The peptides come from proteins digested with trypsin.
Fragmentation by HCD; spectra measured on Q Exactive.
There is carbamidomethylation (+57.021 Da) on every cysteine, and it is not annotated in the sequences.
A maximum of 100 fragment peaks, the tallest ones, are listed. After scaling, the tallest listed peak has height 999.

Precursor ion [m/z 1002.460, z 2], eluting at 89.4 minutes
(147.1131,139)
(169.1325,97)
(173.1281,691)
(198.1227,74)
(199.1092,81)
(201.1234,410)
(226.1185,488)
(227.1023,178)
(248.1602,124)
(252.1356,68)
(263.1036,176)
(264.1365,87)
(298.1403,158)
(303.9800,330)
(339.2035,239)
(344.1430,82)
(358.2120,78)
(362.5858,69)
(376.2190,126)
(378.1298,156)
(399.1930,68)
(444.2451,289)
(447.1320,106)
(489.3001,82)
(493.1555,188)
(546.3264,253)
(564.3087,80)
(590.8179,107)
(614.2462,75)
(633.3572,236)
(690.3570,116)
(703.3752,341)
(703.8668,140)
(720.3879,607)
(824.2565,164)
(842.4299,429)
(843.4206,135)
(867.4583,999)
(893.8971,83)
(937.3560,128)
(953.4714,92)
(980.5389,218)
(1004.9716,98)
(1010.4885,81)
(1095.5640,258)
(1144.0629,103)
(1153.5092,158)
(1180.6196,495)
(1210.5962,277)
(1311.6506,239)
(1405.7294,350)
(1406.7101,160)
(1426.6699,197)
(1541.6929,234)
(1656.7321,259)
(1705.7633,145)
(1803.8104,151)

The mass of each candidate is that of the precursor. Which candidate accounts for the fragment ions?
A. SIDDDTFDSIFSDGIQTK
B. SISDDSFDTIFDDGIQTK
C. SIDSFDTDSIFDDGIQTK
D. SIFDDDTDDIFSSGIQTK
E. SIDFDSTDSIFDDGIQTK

Which one? D, SIFDDDTDDIFSSGIQTK.

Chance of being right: 0.99
Fragment assignments: 147.1131 -> y1, 173.1281 -> a2, 201.1234 -> b2, 248.1602 -> y2, 263.1036 -> int(FD), 344.1430 -> int(DDI), 358.2120 -> y3-H2O, 376.2190 -> y3, 378.1298 -> int(FDD), 489.3001 -> y4, 493.1555 -> int(FDDD), 546.3264 -> y5, 633.3572 -> y6, 720.3879 -> y7, 867.4583 -> y8, 893.8971 -> y16-NH3^2, 980.5389 -> y9, 1095.5640 -> y10, 1210.5962 -> y11, 1311.6506 -> y12, 1426.6699 -> y13, 1541.6929 -> y14, 1656.7321 -> y15, 1803.8104 -> y16